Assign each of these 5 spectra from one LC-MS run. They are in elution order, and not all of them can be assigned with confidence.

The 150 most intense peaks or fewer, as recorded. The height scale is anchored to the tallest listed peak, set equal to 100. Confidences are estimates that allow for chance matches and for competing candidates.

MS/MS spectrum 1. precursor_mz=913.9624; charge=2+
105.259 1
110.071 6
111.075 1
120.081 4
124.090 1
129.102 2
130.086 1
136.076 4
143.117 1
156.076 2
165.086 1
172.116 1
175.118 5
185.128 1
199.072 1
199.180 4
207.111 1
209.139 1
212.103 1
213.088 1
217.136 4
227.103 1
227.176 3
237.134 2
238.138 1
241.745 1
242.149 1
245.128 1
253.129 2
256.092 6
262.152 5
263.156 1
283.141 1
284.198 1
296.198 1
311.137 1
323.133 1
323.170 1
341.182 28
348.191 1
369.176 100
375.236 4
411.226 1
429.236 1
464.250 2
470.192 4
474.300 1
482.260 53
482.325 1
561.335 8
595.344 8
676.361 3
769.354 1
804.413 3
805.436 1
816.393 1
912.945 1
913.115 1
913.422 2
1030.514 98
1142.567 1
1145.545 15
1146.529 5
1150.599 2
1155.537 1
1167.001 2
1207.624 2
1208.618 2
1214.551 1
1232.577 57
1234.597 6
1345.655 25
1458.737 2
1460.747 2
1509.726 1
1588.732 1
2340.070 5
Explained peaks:
- y1, 175.118
- b2, 199.072
- internal-IL-CO, 199.180
- internal-DP, 213.088
- internal-PE, 227.103
- internal-IL, 227.176
- b3, 256.092
- y2, 262.152
- y2 13C, 263.156
- internal-GIL, 284.198
- a4, 341.182
- b4, 369.176
- y3, 375.236
- internal-LLSD, 429.236
- b5-H2O, 464.250
- y4, 474.300
- b5, 482.260
- y5, 561.335
- b6, 595.344
- y6, 676.361
- y7, 804.413
- y9, 1030.514
- y10, 1145.545
- y11-H2O, 1214.551
- y11, 1232.577
- y12, 1345.655
- y13, 1458.737
Peptide: TN[Ammonia-loss]GILLSDPEQDSVLSR (0.75)

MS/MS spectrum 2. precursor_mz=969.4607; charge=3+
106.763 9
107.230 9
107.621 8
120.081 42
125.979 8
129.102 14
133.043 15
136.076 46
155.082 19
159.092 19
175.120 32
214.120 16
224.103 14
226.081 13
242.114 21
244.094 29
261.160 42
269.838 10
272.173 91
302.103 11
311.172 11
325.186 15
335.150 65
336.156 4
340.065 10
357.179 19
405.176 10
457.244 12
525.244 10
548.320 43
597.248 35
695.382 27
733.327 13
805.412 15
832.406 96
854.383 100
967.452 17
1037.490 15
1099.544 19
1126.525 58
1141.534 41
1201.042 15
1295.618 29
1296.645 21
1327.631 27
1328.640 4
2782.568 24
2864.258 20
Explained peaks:
- immonium F, 120.081
- immonium C(cam), 133.043
- immonium Y, 136.076
- internal-PG, 155.082
- y1, 175.120
- internal-GVPG, 311.172
- y2, 335.150
- y2 13C, 336.156
- internal-PGYS, 405.176
- y4, 597.248
- b8, 733.327
- b9, 832.406
- y7, 854.383
- y8, 967.452
- y9-NH3, 1037.490
- b12, 1099.544
- y10, 1141.534
- y12, 1327.631
- y12 13C, 1328.640
Peptide: VIAGGMM[Oxidation]GVPGIC[Carbamidomethyl]PGYSVSSLGTVFDC[Carbamidomethyl]R with an M+3 precursor (0.50); alternatively VIAGGM[Oxidation]MGVPGIC[Carbamidomethyl]PGYSVSSLGTVFDC[Carbamidomethyl]R with an M+3 precursor (0.40)
Too few site-determining ions to place the modification firmly.

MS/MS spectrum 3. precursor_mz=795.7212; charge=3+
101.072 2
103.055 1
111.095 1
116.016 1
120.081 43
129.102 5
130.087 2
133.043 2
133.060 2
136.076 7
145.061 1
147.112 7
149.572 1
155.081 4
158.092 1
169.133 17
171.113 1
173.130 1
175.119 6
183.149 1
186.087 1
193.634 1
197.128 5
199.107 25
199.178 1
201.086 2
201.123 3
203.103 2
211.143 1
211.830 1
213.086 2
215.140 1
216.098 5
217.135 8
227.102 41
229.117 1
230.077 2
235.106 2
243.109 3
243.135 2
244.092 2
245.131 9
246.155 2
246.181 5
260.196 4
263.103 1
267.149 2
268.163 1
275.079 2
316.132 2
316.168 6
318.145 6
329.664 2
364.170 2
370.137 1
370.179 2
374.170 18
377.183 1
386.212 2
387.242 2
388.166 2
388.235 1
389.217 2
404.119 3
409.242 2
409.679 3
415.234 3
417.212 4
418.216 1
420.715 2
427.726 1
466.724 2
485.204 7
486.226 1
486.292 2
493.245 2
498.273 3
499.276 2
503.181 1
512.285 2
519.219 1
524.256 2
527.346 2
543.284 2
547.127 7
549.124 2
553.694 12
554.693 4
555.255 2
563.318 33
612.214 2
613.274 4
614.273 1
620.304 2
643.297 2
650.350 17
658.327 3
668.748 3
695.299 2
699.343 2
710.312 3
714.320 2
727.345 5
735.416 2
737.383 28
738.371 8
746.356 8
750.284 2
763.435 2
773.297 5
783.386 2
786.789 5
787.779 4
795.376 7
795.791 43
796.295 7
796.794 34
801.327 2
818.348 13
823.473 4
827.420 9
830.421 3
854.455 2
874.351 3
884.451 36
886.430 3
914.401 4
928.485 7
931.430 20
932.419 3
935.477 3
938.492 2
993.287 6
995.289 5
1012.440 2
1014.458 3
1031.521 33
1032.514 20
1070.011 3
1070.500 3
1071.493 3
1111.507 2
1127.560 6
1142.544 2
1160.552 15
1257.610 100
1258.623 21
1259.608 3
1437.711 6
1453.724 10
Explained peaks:
- immonium F, 120.081
- y1-H2O, 129.102
- y1-NH3, 130.087
- immonium C(cam), 133.043
- immonium Y, 136.076
- y1, 147.112
- internal-PG, 155.081
- internal-PV-CO, 169.133
- internal-AV, 171.113
- internal-LP-CO, 183.149
- internal-PV, 197.128
- internal-PE-CO, 199.107
- internal-VE-CO, 201.123
- internal-LP, 211.143
- internal-EN-CO, 216.098
- a2, 217.135
- internal-PE, 227.102
- internal-VE, 229.117
- internal-FS, 235.106
- internal-EN, 244.092
- b2, 245.131
- y2, 246.181
- internal-NC[Carbamidomethyl], 275.079
- b3, 316.168
- internal-PGY, 318.145
- internal-PEF, 374.170
- a4, 387.242
- internal-NC[Carbamidomethyl]L, 388.166
- y3, 409.242
- b4, 415.234
- internal-PGYV, 417.212
- internal-PGYV 13C, 418.216
- y5, 563.318
- y11-H2O 2+, 620.304
- y6, 650.350
- b6, 658.327
- internal-PEFFSS, 695.299
- y7, 737.383
- b7-NH3, 801.327
- b7, 818.348
- y8, 884.451
- b8-NH3, 914.401
- b8, 931.430
- y9, 1031.521
- b10, 1127.560
- y10-H2O, 1142.544
- y10, 1160.552
- y11, 1257.610
- y11 13C, 1258.623
- y13, 1453.724
Peptide: LMAVENC[Carbamidomethyl]LPVPEFFSSPGYVK with an M+1 precursor (0.99)
Explained intensity: 61%

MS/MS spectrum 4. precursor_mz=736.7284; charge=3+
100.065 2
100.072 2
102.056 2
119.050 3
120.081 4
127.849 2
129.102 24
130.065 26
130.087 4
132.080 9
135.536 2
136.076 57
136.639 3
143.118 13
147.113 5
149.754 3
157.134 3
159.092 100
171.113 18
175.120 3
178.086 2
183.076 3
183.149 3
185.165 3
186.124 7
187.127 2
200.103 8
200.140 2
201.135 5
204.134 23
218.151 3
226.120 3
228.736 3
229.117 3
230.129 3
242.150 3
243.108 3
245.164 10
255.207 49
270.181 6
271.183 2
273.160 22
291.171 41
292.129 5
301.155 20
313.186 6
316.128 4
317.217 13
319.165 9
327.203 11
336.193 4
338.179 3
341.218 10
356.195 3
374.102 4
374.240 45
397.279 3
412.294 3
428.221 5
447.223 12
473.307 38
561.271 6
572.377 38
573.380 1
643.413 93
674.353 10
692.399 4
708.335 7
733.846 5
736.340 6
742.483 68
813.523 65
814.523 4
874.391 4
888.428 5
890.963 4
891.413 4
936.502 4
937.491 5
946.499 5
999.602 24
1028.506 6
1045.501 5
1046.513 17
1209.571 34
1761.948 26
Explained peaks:
- immonium E, 102.056
- y1-H2O, 129.102
- y1-NH3, 130.087
- immonium Y, 136.076
- internal-AV-CO, 143.118
- y1, 147.113
- immonium W, 159.092
- internal-AV, 171.113
- y2-H2O, 186.124
- y2-H2O 13C, 187.127
- y2, 204.134
- internal-ID, 229.117
- internal-AVA, 242.150
- internal-QN, 243.108
- internal-VAV, 270.181
- internal-VAV 13C, 271.183
- a2, 291.171
- internal-YQ, 292.129
- b2-H2O, 301.155
- y3, 317.217
- b2, 319.165
- internal-AVVG, 327.203
- internal-AVAV, 341.218
- internal-QNI, 356.195
- y4, 374.240
- b3, 447.223
- y5, 473.307
- b4, 561.271
- y6, 572.377
- y6 13C, 573.380
- y7, 643.413
- b5, 674.353
- b11 2+, 733.846
- y8, 742.483
- y9, 813.523
- y9 13C, 814.523
- y17-H2O 2+, 936.502
- y10, 999.602
- b8-H2O, 1028.506
- b8, 1046.513
- b9, 1209.571
- y16, 1761.948
Peptide: [Acetyl]-LYQNIDKEYWAVAVVGLGK (0.85)
Explained intensity: 77%

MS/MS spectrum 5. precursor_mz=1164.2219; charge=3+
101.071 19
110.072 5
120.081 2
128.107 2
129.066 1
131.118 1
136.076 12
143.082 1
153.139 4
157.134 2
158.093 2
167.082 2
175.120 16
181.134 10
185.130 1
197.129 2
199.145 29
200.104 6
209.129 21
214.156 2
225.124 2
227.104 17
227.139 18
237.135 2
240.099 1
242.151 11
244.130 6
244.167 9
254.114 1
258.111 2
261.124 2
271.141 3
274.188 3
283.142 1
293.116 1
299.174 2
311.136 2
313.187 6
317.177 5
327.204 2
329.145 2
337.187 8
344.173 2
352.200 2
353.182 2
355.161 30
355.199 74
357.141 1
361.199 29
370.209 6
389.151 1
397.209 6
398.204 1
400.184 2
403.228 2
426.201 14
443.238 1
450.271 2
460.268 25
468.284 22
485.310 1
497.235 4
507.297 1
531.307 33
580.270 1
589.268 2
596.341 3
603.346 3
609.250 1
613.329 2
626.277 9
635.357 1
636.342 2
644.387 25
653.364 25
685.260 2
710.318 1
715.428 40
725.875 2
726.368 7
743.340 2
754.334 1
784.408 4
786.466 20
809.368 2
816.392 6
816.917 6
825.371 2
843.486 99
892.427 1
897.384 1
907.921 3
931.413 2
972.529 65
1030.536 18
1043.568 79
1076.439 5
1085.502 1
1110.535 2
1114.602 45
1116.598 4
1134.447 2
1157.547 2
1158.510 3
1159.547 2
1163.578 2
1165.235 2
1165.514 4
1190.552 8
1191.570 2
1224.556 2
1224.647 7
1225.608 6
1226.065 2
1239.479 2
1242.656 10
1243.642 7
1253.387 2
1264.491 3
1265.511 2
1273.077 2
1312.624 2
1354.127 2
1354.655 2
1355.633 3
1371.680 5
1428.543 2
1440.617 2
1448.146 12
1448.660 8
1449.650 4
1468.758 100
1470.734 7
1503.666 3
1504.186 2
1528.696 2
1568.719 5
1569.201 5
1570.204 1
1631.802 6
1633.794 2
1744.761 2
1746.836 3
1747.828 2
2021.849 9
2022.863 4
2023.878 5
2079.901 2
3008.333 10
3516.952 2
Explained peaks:
- immonium Q, 101.071
- immonium H, 110.072
- internal-GA, 129.066
- immonium Y, 136.076
- internal-AA, 143.082
- internal-AL-CO, 157.134
- y1-NH3, 158.093
- y1, 175.120
- internal-AL, 185.130
- a2, 199.145
- internal-QA, 200.104
- b2-H2O, 209.129
- internal-LQ-CO, 214.156
- internal-PE, 227.104
- b2, 227.139
- internal-VH, 237.135
- internal-EQ-H2O, 240.099
- internal-LQ, 242.151
- internal-EQ, 258.111
- internal-YP, 261.124
- internal-QAA, 271.141
- internal-YE, 293.116
- internal-LQG, 299.174
- internal-EQA-H2O, 311.136
- internal-GAAL, 313.187
- a3, 327.204
- internal-EQA, 329.145
- b3-H2O, 337.187
- y2-NH3, 344.173
- internal-PEQ, 355.161
- b3, 355.199
- y2, 361.199
- internal-QLQ, 370.209
- internal-EQAA, 400.184
- internal-PEQA, 426.201
- y3-NH3, 443.238
- b4-H2O, 450.271
- y3, 460.268
- b4, 468.284
- internal-PEQAA, 497.235
- y4, 531.307
- b5, 596.341
- y12-NH3 2+, 613.329
- internal-PEQAAE, 626.277
- b6-H2O, 635.357
- b6-NH3, 636.342
- y5, 644.387
- b6, 653.364
- y6, 715.428
- y14-H2O 2+, 725.875
- y14-NH3 2+, 726.368
- b7, 784.408
- y7, 786.466
- y8, 843.486
- y9, 972.529
- y10, 1043.568
- y11, 1114.602
- b21 2+, 1224.556
- y12-H2O, 1224.647
- y12, 1242.656
- b11, 1312.624
- y24 2+, 1354.127
- y26 2+, 1448.146
- y14, 1468.758
- y27-NH3 2+, 1503.666
- y28 2+, 1568.719
- y15, 1631.802
- y16, 1746.836
- y16 13C, 1747.828
Peptide: [Acetyl]-ALQLQGMYEVHVDSMDYPEQAAEGAALAVWR (0.85)
Explained intensity: 79%

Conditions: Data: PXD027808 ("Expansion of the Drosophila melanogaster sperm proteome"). Species sampled: Drosophila melanogaster. Experimental condition: strain: w1118; material: sperm from seminal vesicles; time: 7 days old; medium: cornmeal medium. The protein sample was treated with trypsin for digestion. Instrument | Q Exactive.